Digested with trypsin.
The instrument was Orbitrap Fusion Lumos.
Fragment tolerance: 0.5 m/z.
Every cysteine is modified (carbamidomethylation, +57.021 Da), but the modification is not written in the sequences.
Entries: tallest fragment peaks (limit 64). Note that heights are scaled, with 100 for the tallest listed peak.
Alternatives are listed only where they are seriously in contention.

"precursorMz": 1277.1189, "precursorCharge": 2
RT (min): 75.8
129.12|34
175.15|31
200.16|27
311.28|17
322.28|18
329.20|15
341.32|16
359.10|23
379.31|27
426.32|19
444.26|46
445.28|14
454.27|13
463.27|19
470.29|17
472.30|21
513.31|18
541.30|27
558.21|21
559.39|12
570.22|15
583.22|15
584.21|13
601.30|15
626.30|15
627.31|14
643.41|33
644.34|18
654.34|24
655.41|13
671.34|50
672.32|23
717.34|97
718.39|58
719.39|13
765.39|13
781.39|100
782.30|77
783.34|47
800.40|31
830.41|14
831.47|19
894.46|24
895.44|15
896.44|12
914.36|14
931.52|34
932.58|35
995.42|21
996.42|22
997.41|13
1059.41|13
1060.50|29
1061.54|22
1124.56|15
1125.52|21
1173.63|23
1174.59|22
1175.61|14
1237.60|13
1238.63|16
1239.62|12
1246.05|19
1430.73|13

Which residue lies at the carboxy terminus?
The residue is arginine (R).

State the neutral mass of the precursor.
Applying (m/z − 1.00728) × 2 yields 2552.223 Da.

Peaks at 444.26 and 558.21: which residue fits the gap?
Measured gap 113.95 versus residue mass 114.04: a match to asparagine (N).

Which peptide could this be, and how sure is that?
{"AKEDNIEMQGTVLETLPNTM[+15.9949]FR": "firm, 99%"}

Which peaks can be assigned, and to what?
ion	m/z
y1	175.15
b2	200.16
b3-H2O	311.28
y2	322.28
b3	329.20
b4	444.26
b4 iso1	445.28
b5-NH3	541.30
b5	558.21
y4	570.22
a6	643.41
b6-NH3	654.34
b6-NH3 iso1	655.41
b6	671.34
b6 iso1	672.32
y6	781.39
b7	800.40
b15++	830.41
y7	894.46
y7 iso1	895.44
b8-NH3	914.36
b8	931.52
y8	995.42
b9	1059.41
y9	1124.56
y10	1237.60

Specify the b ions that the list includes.
b2, b3, b4, b5, b6, b7, b8, b9 and b15.

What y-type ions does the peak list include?
y1, y2, y4, y6, y7, y8, y9 and y10.

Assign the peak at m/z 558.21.
mz=558.21; ion=b5; description=the first 5 residues (AKEDN), charge 1+

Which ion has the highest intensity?
Peak at m/z 781.39, assigned y6: the last 6 residues (PNTMFR), charge 1+.